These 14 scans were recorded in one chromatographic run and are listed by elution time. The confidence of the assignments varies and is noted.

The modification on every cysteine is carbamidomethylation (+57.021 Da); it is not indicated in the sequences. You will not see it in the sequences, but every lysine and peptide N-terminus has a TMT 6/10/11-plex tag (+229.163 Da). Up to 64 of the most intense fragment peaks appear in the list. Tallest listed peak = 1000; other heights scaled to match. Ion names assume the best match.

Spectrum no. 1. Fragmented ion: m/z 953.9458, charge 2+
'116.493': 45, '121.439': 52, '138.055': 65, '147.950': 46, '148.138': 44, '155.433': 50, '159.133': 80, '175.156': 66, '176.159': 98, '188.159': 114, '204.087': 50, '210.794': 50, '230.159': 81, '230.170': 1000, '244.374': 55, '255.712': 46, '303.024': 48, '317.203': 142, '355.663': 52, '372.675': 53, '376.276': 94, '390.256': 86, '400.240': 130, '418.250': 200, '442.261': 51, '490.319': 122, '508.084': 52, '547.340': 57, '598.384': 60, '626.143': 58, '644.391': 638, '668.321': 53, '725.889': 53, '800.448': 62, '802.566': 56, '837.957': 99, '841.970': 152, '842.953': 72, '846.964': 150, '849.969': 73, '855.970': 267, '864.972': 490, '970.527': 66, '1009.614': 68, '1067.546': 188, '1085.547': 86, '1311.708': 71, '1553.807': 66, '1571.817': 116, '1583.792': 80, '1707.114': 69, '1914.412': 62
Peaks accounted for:
376.276  y1
490.319  y2
547.340  y3
644.391  y4
317.203  b1
418.250  b2
800.448  y6-H3PO4
400.240  b2-H2O
390.256  a2
230.170  cleaved tag
Proposed sequence: STPGS[+79.9663]NRSS[+79.9663]PGNK
Match confidence: 55%
Alternatives: ST[+79.9663]PGSNRSS[+79.9663]PGNK - 20%; STPGS[+79.9663]NRS[+79.9663]SPGNK - 15%; ST[+79.9663]PGSNRS[+79.9663]SPGNK - 5%
The site of the modification is ambiguous.

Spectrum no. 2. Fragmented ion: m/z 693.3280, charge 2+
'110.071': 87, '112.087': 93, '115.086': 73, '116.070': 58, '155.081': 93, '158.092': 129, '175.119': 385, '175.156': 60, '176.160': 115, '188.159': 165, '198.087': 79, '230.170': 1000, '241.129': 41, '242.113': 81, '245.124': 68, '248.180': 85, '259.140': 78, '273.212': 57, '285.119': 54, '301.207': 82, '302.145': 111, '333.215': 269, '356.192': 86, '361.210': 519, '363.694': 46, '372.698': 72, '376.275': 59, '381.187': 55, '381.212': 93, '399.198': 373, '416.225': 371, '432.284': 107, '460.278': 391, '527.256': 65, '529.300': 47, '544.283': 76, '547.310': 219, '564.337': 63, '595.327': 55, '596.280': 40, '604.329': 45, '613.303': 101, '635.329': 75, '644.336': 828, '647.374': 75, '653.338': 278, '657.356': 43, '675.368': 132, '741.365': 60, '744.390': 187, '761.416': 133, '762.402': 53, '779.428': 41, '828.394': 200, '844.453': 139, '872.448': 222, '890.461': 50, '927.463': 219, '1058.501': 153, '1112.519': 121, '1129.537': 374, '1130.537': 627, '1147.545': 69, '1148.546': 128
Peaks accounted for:
175.119  y1
416.225  y4
544.283  y5
361.210  b1
460.278  b2
547.310  b3
675.368  b4
158.092  y1-NH3
245.124  y2-NH3
302.145  y3-NH3
399.198  y4-NH3
527.256  y5-NH3
613.303  y6-H3PO4
741.365  y7-H3PO4
828.394  y8-H3PO4
927.463  y9-H3PO4
529.300  b3-H2O
657.356  b4-H2O
744.390  b5-H3PO4
872.448  b6-H3PO4
333.215  a1
432.284  a2
647.374  a4
644.336  prec-H3PO4++
155.081  PG internal
242.113  PGS internal
112.087  imm. R-NH3
230.170  cleaved tag
Proposed sequence: MVSQS[+79.9663]QPGSR
Match confidence: 99%
Alternatives: n/a
Mods: phosphorylation on S5 | Precursor error: +3.0 ppm | Intensity explained: 62% | Taxon: Homo sapiens | Order taken from the database: P7-S9

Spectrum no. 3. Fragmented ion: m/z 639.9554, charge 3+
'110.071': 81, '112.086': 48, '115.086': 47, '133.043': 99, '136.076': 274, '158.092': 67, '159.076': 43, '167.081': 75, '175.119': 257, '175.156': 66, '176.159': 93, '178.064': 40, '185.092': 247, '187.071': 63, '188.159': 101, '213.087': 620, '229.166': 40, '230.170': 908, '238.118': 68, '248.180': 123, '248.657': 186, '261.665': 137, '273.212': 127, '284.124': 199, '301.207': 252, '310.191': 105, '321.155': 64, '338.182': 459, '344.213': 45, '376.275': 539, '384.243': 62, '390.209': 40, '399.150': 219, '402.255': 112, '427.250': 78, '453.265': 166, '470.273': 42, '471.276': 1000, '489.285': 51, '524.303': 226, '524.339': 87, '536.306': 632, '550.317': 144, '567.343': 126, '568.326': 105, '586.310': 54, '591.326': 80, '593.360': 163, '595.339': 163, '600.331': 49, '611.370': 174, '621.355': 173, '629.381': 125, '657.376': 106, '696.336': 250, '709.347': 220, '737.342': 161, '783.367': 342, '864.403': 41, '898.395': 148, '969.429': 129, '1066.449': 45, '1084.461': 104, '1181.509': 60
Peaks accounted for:
376.275  y1
536.306  y2
696.336  y3
783.367  y4
898.395  y5
969.429  y6
1084.461  y7
1181.509  y8
301.207  b1
402.255  b2
737.342  b5
1066.449  y7-H2O
384.243  b2-H2O
471.276  b3-H3PO4
568.326  b4-H3PO4
273.212  a1
709.347  a5
284.124  APD internal
399.150  PDAD internal
133.043  imm. C(cam)
230.170  cleaved tag
Proposed sequence: ATS[+79.9663]PAPDADSCCK
Match confidence: 98%
Alternatives: n/a
Mods: phosphorylation on S3 | Precursor error: +1.5 ppm | Intensity explained: 51% | Taxon: Homo sapiens | Order taken from the database: S3-A5

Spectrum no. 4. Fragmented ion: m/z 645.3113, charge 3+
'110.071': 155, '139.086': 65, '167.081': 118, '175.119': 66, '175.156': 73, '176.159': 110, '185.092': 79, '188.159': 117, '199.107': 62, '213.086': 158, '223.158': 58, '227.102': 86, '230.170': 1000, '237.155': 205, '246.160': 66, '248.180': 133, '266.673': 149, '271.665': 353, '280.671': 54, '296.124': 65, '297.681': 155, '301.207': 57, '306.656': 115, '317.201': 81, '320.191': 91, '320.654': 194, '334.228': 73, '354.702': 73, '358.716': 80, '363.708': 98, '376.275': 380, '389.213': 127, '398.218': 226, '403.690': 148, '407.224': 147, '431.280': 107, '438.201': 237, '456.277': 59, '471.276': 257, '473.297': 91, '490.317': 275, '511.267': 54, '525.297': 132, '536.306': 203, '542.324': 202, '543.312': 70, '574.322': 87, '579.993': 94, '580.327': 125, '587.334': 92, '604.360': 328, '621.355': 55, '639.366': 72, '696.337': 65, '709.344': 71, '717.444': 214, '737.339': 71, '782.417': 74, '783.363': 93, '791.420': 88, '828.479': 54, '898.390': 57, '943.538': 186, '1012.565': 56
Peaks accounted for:
376.275  y1
490.317  y2
604.360  y3
717.444  y4
943.538  y6
317.201  b1
237.155  b2++
320.654  b3++
587.334  y3-NH3
828.479  y5-H2O
1012.565  y7-H3PO4
456.277  b2-NH3
542.324  b3-H3PO4
271.665  b3-H3PO4++
320.191  b4-H3PO4++
363.708  b5-H3PO4++
403.690  b5-H2O++
230.170  cleaved tag
Proposed sequence: SRS[+79.9663]PSS[+79.9663]PELNNK
Match confidence: 75%
Alternatives: SRS[+79.9663]PS[+79.9663]SPELNNK - 20%
The site of the modification is ambiguous.
Taxon: Homo sapiens

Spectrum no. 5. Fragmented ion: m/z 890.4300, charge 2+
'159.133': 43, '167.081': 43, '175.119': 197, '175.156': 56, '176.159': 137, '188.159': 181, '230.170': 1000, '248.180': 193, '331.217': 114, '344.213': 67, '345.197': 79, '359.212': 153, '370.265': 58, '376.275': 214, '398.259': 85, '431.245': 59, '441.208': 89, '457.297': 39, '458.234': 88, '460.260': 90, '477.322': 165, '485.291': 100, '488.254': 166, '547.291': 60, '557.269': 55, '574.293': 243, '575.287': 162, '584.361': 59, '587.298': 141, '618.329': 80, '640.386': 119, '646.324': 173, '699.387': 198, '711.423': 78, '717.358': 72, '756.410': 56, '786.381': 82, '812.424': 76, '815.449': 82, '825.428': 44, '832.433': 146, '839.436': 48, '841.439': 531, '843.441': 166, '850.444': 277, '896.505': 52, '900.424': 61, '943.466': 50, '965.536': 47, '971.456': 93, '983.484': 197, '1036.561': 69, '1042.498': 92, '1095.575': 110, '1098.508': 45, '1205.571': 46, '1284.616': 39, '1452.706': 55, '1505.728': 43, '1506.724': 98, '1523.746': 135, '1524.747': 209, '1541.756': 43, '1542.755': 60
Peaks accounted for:
376.275  y1
477.322  y2
640.386  y3
711.423  y4
896.505  y7
1205.571  y10
359.212  b1
488.254  b2
575.287  b3
646.324  b4
717.358  b5
1036.561  y9-H3PO4
786.381  b6-H3PO4
900.424  b8-H3PO4
971.456  b9-H3PO4
1042.498  b10-H3PO4
331.217  a1
460.260  a2
547.291  a3
618.329  a4
841.439  prec-H3PO4++
230.170  cleaved tag
Proposed sequence: EESAAS[+79.9663]GGAAYTK
Match confidence: 99%
Alternatives: n/a
Mods: phosphorylation on S6 | Precursor error: -2.2 ppm | Intensity explained: 46% | Taxon: Homo sapiens | Order taken from the database: G7-A9

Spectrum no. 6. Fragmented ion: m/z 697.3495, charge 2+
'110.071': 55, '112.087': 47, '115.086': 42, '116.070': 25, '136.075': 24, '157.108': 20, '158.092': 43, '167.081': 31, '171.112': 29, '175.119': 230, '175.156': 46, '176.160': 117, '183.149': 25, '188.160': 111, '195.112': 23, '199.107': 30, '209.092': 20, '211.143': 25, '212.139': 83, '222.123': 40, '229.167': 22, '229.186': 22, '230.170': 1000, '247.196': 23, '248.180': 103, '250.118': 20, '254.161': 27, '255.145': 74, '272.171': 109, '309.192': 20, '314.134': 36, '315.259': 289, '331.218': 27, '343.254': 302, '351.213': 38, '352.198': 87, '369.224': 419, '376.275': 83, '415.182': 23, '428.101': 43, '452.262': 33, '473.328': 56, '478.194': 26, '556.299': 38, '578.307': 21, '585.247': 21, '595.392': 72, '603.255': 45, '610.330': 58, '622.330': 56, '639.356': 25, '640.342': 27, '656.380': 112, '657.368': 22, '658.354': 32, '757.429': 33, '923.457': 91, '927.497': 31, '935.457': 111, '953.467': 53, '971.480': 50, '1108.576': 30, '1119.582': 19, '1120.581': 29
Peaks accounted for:
175.119  y1
272.171  y2
369.224  y3
343.254  b1
656.380  b4
757.429  b5
157.108  y1-H2O
158.092  y1-NH3
254.161  y2-H2O
255.145  y2-NH3
351.213  y3-H2O
352.198  y3-NH3
452.262  y4-H3PO4
640.342  y6-H3PO4
953.467  y9-H3PO4
927.497  b7-H3PO4
315.259  a1
314.134  PTD internal
415.182  PTDT internal
112.087  imm. R-NH3
230.170  cleaved tag
Proposed sequence: IPTDTST[+79.9663]PPR
Match confidence: 95%
Alternatives: IPTDTS[+79.9663]TPPR - 5%
The site of the modification is ambiguous.
Mods: phosphorylation on T7 | Precursor error: -0.6 ppm | Intensity explained: 62% | Taxon: Homo sapiens | Order taken from the database: P2-D4, S6-T7

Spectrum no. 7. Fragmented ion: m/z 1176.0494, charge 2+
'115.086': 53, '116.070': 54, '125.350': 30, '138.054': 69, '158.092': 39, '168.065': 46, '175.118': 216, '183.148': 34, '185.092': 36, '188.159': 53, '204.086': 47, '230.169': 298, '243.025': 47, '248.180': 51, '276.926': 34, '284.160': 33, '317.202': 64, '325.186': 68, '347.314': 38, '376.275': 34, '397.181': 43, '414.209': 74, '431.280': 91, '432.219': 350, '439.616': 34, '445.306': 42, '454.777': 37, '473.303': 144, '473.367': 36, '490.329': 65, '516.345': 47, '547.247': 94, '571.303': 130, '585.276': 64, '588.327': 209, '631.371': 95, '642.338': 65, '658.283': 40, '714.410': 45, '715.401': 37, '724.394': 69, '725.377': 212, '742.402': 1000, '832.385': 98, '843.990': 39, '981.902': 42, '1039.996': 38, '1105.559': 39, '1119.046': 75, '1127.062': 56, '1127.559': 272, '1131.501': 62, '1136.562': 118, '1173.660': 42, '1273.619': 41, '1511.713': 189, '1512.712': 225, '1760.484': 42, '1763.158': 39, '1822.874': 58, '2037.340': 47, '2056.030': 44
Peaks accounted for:
175.118  y1
432.219  y3
547.247  y4
1131.501  y9
1511.713  y13
317.202  b1
473.303  b2
588.327  b3
158.092  y1-NH3
414.209  y3-H2O
658.283  y5-H2O
571.303  b3-NH3
642.338  b4-NH3
742.402  b5-H3PO4
1039.996  b17-H3PO4++
445.306  a2
1127.062  prec-H3PO4++
185.092  SP internal
284.160  PVS internal
325.186  PIN internal
230.169  cleaved tag
1512.712  y13 13C
Proposed sequence: SRDAT[+79.9663]PPVSPINMEDQER
Match confidence: 90%
Alternatives: n/a
Mods: phosphorylation on T5 | Precursor error: +0.6 ppm | Intensity explained: 59% | Taxon: Homo sapiens | Order taken from the database: A4-T5, P6-S9, P10-E14, Q16-E17

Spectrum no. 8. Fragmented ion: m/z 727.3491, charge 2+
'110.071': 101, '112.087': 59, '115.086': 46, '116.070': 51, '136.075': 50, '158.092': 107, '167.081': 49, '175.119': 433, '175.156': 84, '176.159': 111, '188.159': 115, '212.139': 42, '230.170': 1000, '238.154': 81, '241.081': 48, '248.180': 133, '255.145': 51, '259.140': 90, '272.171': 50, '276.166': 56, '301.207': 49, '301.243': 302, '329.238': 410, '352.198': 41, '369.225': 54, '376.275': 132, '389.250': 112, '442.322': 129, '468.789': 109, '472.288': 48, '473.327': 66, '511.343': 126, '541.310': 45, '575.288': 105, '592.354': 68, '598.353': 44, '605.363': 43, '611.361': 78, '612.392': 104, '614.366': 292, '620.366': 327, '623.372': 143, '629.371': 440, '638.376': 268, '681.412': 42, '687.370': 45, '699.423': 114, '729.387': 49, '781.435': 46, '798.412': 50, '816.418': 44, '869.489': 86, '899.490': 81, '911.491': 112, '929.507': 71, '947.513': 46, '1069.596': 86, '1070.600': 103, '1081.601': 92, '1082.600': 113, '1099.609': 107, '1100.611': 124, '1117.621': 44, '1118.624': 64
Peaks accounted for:
175.119  y1
276.166  y2
389.250  y3
329.238  b1
442.322  b2
158.092  y1-NH3
259.140  y2-NH3
472.288  y4-H3PO4
511.343  b3-H3PO4
612.392  b4-H3PO4
699.423  b5-H3PO4
301.243  a1
112.087  imm. R-NH3
230.170  cleaved tag
Proposed sequence: VLS[+79.9663]TSST[+79.9663]LTR
Match confidence: 70%
Alternatives: VLS[+79.9663]TSS[+79.9663]TLTR - 15%; VLST[+79.9663]SST[+79.9663]LTR - 5%
The site of the modification is ambiguous.
Taxon: Homo sapiens

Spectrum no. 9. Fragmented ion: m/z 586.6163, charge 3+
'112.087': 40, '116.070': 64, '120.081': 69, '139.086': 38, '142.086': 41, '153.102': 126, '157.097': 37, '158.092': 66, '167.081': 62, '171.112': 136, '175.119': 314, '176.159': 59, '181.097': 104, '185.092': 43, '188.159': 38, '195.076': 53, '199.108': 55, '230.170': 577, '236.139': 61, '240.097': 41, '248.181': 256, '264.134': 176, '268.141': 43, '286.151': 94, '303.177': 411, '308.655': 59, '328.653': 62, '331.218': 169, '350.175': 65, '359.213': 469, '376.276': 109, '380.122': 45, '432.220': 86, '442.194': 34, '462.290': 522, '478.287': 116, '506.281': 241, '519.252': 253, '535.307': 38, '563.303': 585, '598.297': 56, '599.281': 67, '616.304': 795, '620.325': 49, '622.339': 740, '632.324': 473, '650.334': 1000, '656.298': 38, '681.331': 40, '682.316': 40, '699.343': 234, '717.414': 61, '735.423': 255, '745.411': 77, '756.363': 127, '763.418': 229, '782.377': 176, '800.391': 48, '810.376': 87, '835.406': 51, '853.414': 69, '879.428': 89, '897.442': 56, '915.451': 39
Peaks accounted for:
175.119  y1
303.177  y2
432.220  y3
519.252  y4
616.304  y5
308.655  y5++
359.213  b1
506.281  b2
563.303  b3
650.334  b4
763.418  b5
158.092  y1-NH3
286.151  y2-NH3
598.297  y5-H2O
599.281  y5-NH3
699.343  y6-H3PO4
350.175  y6-H3PO4++
800.391  y7-H3PO4
897.442  y8-H3PO4
632.324  b4-H2O
745.411  b5-H2O
331.218  a1
478.287  a2
535.307  a3
622.339  a4
735.423  a5
157.097  PS-CO internal
167.081  PS-H2O internal
171.112  PT-CO internal
181.097  PT-H2O internal
185.092  PS internal
199.108  PT internal
380.122  PTT[+79.9663] internal
442.194  PSEQ internal
112.087  imm. R-NH3
120.081  imm. F
230.170  cleaved tag
Proposed sequence: EFGSLPTT[+79.9663]PSEQR
Match confidence: 98%
Alternatives: n/a
Mods: phosphorylation on T8 | Precursor error: +2.0 ppm | Intensity explained: 76% | Taxon: Homo sapiens | Order taken from the database: P6-T8

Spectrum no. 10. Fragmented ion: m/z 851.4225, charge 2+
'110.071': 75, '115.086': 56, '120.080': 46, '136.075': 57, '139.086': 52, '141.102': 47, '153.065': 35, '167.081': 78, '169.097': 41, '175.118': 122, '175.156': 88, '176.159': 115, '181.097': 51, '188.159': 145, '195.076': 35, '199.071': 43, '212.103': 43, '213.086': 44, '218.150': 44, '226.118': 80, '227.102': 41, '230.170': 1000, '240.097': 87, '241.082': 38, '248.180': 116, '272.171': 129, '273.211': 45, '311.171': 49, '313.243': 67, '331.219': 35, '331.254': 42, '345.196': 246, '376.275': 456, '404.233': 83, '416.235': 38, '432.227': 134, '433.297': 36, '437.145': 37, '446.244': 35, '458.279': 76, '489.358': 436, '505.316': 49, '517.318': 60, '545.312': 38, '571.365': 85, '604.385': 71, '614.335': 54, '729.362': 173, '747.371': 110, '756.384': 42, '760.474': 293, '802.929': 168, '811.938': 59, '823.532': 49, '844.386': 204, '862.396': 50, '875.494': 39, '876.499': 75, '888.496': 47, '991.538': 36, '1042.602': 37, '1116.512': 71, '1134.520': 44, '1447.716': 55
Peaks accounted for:
376.275  y1
489.358  y2
604.385  y3
760.474  y5
875.494  y6
345.196  b1
432.227  b2
545.312  b3
614.335  b4-H3PO4
729.362  b5-H3PO4
844.386  b6-H3PO4
404.233  a2
517.318  a3
230.170  cleaved tag
Proposed sequence: DSLS[+79.9663]DDGVDLK
Match confidence: 99%
Alternatives: n/a
Mods: phosphorylation on S4 | Precursor error: +1.7 ppm | Intensity explained: 51% | Taxon: Homo sapiens | Order taken from the database: S4-D5, G7-V8

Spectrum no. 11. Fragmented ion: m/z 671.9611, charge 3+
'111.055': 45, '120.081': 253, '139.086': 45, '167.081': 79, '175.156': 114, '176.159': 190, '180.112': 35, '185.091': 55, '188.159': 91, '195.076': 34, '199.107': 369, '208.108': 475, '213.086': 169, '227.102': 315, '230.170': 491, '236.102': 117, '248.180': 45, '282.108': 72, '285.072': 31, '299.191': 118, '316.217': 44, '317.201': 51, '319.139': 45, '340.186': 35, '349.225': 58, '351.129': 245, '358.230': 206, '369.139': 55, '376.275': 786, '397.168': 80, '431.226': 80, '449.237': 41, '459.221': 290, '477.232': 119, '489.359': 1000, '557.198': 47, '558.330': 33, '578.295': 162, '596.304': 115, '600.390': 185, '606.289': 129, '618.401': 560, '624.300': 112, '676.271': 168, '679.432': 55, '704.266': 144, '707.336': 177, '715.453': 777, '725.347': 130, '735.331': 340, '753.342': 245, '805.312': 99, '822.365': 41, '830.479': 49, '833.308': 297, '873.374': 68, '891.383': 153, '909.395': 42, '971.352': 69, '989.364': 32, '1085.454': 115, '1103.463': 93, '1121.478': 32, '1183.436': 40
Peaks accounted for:
376.275  y1
489.359  y2
618.401  y3
715.453  y4
358.230  y4++
830.479  y5
397.168  b1
557.198  b2
704.266  b3
833.308  b4
600.390  y3-H2O
349.225  y4-H2O++
459.221  b2-H3PO4
606.289  b3-H3PO4
735.331  b4-H3PO4
822.365  b5-H3PO4
989.364  b6-H3PO4
676.271  a3
805.312  a4
185.091  PD-CO internal
199.107  PE-CO internal
213.086  PD internal
227.102  PE internal
340.186  PEL internal
120.081  imm. F
230.170  cleaved tag
Proposed sequence: S[+79.9663]CFESS[+79.9663]PDPELK
Match confidence: 95%
Alternatives: n/a
Mods: phosphorylation on S1 and phosphorylation on S6 | Precursor error: +0.3 ppm | Intensity explained: 65% | Taxon: Homo sapiens | Order taken from the database: S5-P7

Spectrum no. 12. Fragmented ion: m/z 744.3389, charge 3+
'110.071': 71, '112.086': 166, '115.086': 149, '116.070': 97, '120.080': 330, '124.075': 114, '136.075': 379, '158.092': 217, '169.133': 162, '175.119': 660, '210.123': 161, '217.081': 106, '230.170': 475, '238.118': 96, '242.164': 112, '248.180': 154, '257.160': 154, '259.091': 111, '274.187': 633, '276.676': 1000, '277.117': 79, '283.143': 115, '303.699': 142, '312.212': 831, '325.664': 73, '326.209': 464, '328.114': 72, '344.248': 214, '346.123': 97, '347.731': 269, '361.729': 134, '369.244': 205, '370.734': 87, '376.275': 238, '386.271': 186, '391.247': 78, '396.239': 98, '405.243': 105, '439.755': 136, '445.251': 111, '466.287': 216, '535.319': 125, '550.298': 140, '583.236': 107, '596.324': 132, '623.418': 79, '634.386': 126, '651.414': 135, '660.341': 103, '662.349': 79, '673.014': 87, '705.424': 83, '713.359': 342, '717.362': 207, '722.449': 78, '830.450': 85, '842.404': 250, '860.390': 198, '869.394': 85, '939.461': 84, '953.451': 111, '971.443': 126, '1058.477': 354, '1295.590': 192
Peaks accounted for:
175.119  y1
274.187  y2
550.298  y4
713.359  y5
842.404  y6
971.443  y7
1058.477  y8
386.271  b1
242.164  b2++
325.664  b3++
158.092  y1-NH3
257.160  y2-NH3
276.676  b3-H3PO4++
651.414  b4-H3PO4
326.209  b4-H3PO4++
722.449  b5-H3PO4
361.729  b5-H3PO4++
405.243  b6-H3PO4++
217.081  SE internal
259.091  EE internal
277.117  FE internal
328.114  SEE-H2O internal
346.123  SEE internal
112.086  imm. R-NH3
120.080  imm. F
136.075  imm. Y
230.170  cleaved tag
Proposed sequence: RPS[+79.9663]VASS[+79.9663]VSEEYFEVR
Match confidence: 85%
Alternatives: RPS[+79.9663]VAS[+79.9663]SVSEEYFEVR - 10%
The site of the modification is ambiguous.
Mods: phosphorylation on S3 and phosphorylation on S7 | Precursor error: +1.7 ppm | Intensity explained: 55% | Taxon: Homo sapiens | Order taken from the database: V4-V8, F13-E14

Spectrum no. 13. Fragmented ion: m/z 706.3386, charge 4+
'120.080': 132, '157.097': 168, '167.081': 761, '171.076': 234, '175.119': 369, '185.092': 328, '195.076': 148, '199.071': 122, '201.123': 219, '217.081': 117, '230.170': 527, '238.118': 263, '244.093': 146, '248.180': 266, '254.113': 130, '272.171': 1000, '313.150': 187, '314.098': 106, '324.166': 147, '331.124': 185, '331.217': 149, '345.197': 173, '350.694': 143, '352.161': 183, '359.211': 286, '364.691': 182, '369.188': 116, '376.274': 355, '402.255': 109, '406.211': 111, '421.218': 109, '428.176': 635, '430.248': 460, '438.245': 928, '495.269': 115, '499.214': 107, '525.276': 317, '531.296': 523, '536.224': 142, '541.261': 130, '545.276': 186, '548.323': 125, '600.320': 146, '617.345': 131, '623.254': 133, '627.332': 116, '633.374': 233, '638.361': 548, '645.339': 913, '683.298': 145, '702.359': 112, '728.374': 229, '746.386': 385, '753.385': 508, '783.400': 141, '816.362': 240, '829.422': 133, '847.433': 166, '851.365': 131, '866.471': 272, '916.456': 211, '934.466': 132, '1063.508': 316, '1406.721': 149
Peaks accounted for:
175.119  y1
272.171  y2
536.224  y4
623.254  y5
851.365  y7
359.211  b1
430.248  b2
531.296  b3
645.339  b4
746.386  b5
847.433  b6
934.466  b7
1063.508  b8
438.245  y4-H3PO4
525.276  y5-H3PO4
638.361  y6-H3PO4
753.385  y7-H3PO4
866.471  y8-H3PO4
1406.721  y13-H3PO4
627.332  b4-H2O
728.374  b5-H2O
829.422  b6-H2O
916.456  b7-H2O
331.217  a1
402.255  a2
617.345  a4
157.097  PS-CO internal
167.081  PS-H2O internal
185.092  PS internal
199.071  SE-H2O internal
201.123  LS internal
217.081  SE internal
244.093  QD internal
313.150  PSQ internal
331.124  SQD internal
428.176  PSQD internal
541.261  PSQDL internal
230.170  cleaved tag
Proposed sequence: EATNTTSEPSAPSQDLLDLSPS[+79.9663]PR
Match confidence: 99%
Alternatives: n/a
Mods: phosphorylation on S22 | Precursor error: +1.1 ppm | Intensity explained: 74% | Taxon: Homo sapiens | Order taken from the database: P9-L17, D18-L19, P21-S22

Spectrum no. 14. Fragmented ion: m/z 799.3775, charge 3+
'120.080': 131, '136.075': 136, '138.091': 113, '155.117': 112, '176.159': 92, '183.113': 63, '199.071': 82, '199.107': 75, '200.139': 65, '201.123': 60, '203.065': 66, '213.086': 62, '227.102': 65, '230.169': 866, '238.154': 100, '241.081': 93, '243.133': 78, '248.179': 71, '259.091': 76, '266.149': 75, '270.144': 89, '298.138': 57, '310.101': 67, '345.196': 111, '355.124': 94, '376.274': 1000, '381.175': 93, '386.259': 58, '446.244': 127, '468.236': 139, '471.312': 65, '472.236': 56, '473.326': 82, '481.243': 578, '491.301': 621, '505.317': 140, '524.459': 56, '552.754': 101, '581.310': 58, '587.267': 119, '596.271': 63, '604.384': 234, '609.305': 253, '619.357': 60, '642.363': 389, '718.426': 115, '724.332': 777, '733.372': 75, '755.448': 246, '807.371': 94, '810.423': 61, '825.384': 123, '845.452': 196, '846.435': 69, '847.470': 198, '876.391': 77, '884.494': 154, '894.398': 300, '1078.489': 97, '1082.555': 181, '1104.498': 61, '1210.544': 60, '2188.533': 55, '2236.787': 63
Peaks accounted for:
376.274  y1
491.301  y2
604.384  y3
718.426  y4
847.470  y5
345.196  b1
446.244  b2
609.305  b3
724.332  b4
825.384  b5
807.371  b5-H2O
581.310  a3
183.113  SL-H2O internal
201.123  SL internal
203.065  DS internal
241.081  EE-H2O internal
243.133  LE internal
259.091  EE internal
136.075  imm. Y
230.169  cleaved tag
Proposed sequence: DTYDTS[+79.9663]IDSLEENLDK
Match confidence: 70%
Alternatives: DTYDTSIDS[+79.9663]LEENLDK - 25%
The site of the modification is ambiguous.
Taxon: Homo sapiens

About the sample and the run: Material from Homo sapiens was analysed. Sample conditions: strain: KKU-213; material: biliary tract cancer cells; extract: IMAC phosphopeptide enrichment. The proteins had been digested by trypsin. Spectra were acquired on Q Exactive.